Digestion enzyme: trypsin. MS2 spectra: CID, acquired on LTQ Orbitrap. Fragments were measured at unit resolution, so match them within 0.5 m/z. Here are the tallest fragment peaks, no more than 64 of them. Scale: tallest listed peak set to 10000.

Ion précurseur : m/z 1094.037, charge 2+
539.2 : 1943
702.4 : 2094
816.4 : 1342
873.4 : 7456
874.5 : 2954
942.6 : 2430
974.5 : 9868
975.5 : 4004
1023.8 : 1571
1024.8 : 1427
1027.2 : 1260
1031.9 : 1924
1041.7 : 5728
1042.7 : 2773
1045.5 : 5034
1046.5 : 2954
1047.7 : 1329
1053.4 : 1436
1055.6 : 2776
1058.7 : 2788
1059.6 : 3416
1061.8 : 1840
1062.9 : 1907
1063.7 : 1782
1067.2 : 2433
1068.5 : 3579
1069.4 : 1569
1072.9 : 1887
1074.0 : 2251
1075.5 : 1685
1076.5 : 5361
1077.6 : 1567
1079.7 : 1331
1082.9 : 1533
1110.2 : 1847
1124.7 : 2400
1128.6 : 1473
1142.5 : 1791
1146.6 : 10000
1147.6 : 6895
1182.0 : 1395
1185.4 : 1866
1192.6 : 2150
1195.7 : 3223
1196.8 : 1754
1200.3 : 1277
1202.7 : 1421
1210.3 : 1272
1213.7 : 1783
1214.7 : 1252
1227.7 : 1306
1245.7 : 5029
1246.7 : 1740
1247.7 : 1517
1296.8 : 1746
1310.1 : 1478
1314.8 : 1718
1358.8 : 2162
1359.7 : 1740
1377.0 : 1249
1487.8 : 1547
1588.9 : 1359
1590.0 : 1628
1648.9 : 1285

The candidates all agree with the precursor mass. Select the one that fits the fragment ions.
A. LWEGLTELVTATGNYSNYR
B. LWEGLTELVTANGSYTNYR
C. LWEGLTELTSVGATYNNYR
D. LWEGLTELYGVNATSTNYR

Selected: A, LWEGLTELVTATGNYSNYR. Matches among the b and y ions: 17 for A, 11 for B, 5 for C and 6 for D.

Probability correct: 99%
Fragment matches: 539.2 is y4; 702.4 is y5; 816.4 is y6; 873.4 is y7; 874.5 is y7 isotope; 942.6 is b8; 974.5 is y8; 975.5 is y8 isotope; 1041.7 is b9; 1042.7 is b9 isotope; 1045.5 is y9; 1046.5 is y9 isotope; 1124.7 is b10-H2O; 1128.6 is y10-H2O; 1146.6 is y10; 1147.6 is y10 isotope; 1195.7 is b11-H2O; 1196.8 is b11-H2O isotope; 1213.7 is b11; 1214.7 is b11 isotope; 1227.7 is y11-H2O; 1245.7 is y11; 1246.7 is y11 isotope; 1296.8 is b12-H2O; 1314.8 is b12; 1358.8 is y12; 1359.7 is y12 isotope; 1487.8 is y13; 1588.9 is y14; 1590.0 is y14 isotope; 1648.9 is b15